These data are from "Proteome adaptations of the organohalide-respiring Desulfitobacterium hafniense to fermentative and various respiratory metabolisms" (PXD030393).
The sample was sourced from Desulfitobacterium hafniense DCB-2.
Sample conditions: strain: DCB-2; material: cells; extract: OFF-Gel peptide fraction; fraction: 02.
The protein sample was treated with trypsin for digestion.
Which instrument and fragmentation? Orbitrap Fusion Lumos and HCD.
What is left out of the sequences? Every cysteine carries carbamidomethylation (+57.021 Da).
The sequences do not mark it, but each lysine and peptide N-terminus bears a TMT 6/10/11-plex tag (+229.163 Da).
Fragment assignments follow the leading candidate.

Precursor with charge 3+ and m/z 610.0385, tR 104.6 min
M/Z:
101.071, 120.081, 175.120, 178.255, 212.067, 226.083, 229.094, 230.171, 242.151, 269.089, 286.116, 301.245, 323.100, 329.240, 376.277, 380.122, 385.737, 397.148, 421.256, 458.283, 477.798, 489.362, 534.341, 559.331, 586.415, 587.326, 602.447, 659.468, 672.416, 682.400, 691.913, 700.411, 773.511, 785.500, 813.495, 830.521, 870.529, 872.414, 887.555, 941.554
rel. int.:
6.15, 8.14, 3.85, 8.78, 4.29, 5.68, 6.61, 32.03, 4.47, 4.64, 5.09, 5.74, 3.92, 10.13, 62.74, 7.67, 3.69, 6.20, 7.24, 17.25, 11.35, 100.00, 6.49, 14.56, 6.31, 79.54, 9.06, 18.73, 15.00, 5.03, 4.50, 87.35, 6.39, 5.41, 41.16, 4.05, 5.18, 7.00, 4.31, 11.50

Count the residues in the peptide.
Residues: 12.

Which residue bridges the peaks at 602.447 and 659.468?
A difference of 57.021 is observed; it matches glycine (G), residue mass 57.021.

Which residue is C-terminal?
Residue: lysine (K).

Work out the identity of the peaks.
{"y1+ +K": 376.28, "y2+ +I": 489.36, "y3+ +I": 602.45, "y4+ +G": 659.47, "y5+ +N": 773.51, "y6+ +N": 887.56, "b1+ +V": 329.24, "b2+ +E": 458.28, "b3+ +E": 587.33, "b4+ +L": 700.41, "b5+ +L": 813.50, "b6+ +Q": 941.55, "y6-NH3+": 870.53, "b4-H2O+": 682.40, "a1+": 301.25, "a3+": 559.33, "a4+": 672.42, "a5+": 785.50, "int(NN)": 229.09, "int(LQ)": 242.15, "int(NNG)": 286.12, "immonium Q": 101.07, "whole tag": 230.17}

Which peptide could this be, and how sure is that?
{"VEELLQNNGIIK": "firm, 99%"}

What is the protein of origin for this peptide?
DNA-3-methyladenine glycosylase I (Dhaf_1933, B8FR58), residues 80 to 91.

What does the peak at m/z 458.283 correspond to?
That peak, m/z 458.283, is b2+: the first 2 residues (VE), charge 1+.

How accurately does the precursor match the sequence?
The mass error is +3.6 ppm, as the calculated m/z is 610.0363.

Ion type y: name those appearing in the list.
y1, y2, y3, y4, y5 and y6.